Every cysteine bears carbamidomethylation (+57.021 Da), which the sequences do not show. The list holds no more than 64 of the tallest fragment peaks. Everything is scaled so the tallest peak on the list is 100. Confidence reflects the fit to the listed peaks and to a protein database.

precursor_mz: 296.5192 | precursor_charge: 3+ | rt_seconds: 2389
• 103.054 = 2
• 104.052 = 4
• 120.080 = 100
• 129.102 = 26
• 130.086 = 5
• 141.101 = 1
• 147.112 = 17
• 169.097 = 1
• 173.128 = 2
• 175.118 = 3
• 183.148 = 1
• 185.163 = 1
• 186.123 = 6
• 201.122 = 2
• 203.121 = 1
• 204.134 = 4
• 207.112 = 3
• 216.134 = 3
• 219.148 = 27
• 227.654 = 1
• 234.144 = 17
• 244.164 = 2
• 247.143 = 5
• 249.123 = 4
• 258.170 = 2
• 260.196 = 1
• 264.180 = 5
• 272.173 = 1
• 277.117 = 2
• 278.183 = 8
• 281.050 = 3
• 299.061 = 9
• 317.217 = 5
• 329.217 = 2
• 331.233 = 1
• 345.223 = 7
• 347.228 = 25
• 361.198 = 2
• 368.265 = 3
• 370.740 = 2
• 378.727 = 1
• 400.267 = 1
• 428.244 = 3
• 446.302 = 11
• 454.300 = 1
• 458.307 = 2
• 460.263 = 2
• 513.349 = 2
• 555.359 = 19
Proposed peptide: FGKPLGIR
Confidence: very high
Chemical formula: C42H70N12O9
Calculated mass: 886.5389 Da
Intensity explained: 41%
Backbone bonds with an ion: 5 of 7
Measured neutral mass: 886.536 Da
Residues the ladder does not order: G2-K3, G6-I7
Interpreted peaks:
immonium F: 120.080
y1: 175.118
int(GK): 186.123
b4-17^2+: 207.112
y5^2+: 278.183
y3: 345.223
y7^2+: 370.740
y4: 458.307
y5: 555.359

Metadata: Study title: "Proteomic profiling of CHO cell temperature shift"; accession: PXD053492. Sample source (organism): Cricetulus griseus. The study asks how lowering culture temperature changes the proteome of a monoclonal antibody-producing CHO-K1 cell line. Shake-flask cultures were grown at 37 °C, and after 48 h some flasks were shifted to 31 °C while the others stayed at 37 °C. Cells were sampled for label-free LC-MS/MS proteomics. Conditions of this sample: strain: CHO-K1 (monoclonal antibody producing); material: cells; medium: SFM-II; treatment: temperature shift to 31 °C. The protein sample was treated with trypsin for digestion. How were the spectra acquired? On Orbitrap Eclipse, using HCD.